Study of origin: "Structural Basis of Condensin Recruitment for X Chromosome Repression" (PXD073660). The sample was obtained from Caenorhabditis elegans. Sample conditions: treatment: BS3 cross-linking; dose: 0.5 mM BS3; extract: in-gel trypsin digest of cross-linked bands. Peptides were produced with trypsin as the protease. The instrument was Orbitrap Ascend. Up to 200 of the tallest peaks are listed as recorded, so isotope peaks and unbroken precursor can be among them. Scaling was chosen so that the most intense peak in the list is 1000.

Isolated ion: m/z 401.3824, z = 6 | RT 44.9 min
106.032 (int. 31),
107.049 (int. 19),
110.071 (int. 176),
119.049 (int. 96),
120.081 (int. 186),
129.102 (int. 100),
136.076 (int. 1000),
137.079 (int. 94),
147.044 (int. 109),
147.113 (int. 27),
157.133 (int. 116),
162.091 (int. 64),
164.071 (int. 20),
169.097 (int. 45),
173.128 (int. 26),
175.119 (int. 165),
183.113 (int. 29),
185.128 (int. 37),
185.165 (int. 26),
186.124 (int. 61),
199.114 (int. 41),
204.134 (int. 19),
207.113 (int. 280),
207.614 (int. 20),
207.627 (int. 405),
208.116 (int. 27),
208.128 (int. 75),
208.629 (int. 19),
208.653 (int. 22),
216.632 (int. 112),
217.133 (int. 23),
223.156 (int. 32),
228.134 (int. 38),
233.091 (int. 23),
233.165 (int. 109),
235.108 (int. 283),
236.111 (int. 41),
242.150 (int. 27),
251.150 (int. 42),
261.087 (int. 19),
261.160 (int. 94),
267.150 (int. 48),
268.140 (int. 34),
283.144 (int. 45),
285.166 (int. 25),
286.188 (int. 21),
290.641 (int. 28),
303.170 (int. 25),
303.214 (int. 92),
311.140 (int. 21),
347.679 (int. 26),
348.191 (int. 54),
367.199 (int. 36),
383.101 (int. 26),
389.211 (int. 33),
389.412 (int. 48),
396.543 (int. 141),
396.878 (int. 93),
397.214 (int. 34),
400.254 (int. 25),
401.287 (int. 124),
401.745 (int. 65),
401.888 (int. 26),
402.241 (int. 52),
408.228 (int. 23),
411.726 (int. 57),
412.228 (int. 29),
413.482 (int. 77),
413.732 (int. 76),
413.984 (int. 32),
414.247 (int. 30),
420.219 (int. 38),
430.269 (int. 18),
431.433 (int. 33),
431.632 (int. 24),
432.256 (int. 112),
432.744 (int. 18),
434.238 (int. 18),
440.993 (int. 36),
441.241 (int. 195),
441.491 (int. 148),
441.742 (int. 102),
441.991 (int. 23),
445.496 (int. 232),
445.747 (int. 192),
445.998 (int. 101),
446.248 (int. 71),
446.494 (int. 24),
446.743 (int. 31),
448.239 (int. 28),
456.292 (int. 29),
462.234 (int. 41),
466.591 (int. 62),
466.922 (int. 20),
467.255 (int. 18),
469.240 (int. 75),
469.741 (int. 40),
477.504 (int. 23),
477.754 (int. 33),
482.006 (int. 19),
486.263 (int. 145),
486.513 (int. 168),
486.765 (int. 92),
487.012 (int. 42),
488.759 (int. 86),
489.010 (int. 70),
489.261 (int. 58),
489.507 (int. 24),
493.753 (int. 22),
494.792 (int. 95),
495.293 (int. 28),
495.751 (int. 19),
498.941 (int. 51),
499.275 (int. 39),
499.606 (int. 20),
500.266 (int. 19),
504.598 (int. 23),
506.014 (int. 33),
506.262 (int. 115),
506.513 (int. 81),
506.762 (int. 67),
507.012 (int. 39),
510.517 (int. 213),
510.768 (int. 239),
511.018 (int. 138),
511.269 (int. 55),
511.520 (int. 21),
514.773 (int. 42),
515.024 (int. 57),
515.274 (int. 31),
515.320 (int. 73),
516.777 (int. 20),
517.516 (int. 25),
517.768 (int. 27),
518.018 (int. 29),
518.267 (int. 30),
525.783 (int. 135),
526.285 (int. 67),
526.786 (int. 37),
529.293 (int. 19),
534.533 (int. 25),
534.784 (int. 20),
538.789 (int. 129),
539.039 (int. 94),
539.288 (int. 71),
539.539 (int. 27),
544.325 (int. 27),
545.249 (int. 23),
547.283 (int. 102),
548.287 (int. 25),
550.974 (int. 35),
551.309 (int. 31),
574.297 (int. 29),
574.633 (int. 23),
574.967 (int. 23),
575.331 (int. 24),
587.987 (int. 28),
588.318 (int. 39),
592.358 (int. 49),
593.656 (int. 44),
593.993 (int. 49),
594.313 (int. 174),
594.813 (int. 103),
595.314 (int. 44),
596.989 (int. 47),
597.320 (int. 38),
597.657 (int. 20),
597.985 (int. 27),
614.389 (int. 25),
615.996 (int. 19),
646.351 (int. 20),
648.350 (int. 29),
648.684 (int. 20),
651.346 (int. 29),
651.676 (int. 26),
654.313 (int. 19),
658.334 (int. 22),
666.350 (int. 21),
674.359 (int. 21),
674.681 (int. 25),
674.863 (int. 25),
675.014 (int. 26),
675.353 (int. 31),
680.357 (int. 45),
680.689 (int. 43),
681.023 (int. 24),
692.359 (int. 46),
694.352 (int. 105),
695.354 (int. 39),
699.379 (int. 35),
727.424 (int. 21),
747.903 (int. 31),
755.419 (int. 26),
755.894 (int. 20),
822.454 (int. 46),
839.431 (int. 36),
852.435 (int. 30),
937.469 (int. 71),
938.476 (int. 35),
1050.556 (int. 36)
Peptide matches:
1. YALNYQRPPLHIDKFDEKR - very strong, 99%
PTMs: none
Formula: C110H167N31O30
Theoretical neutral mass: 2402.2495 Da
Bonds covered: 17 of 18
Protein match: Mitotic chromosome and X-chromosome-associated protein mix-1 (mix-1, Q09591)
Location: 507-525
Organism: Caenorhabditis elegans
Neutral mass: 2402.251 Da
Order not shown by the fragments: Y1-A2
Matched peaks: imm(H) = 110.071 | imm(F) = 120.081 | imm(Y) = 136.076 | imm(Y) 13C = 137.079 | AL-CO internal = 157.133 | y1 = 175.119 | AL internal = 185.128 | a2 = 207.113 | y3-H2O++ = 207.627 | a2 13C = 208.116 | y3-H2O++ 13C = 208.128 | y3-H2O++ 13C2 = 208.629 | y3++ = 216.632 | y3++ 13C = 217.133 | LH-CO internal = 223.156 | LN internal = 228.134 | b2 = 235.108 | b2 13C = 236.111 | LH internal = 251.150 | QR internal = 285.166 | y2-NH3 = 286.188 | y2 = 303.214 | y5++ = 347.679 | b3 = 348.191 | y9+++ = 396.543 | y9+++ 13C = 396.878 | y9+++ 13C2 = 397.214 | y6++ = 411.726 | y6++ 13C = 412.228 | y3-H2O = 414.247 | y3 = 432.256 | y10+++ = 434.238 | b4 = 462.234 | y11+++ = 466.591 | y11+++ 13C = 466.922 | y11+++ 13C2 = 467.255 | y7++ = 469.240 | y7++ 13C = 469.741 | y12+++ = 498.941 | y12+++ 13C = 499.275 | y12+++ 13C2 = 499.606 | y8-H2O++ = 516.777 | y8++ = 525.783 | y8++ 13C = 526.285 | y8++ 13C2 = 526.786 | y4 = 547.283 | y4 13C = 548.287 | y13+++ = 550.974 | y13+++ 13C = 551.309 | y14+++ = 593.656 | y14+++ 13C = 593.993 | y9++ = 594.313 | y9++ 13C = 594.813 | y9++ 13C2 = 595.314 | y5 = 694.352 | y5 13C = 695.354 | y11++ = 699.379 | y12++ = 747.903 | y7 = 937.469 | y7 13C = 938.476 | y8 = 1050.556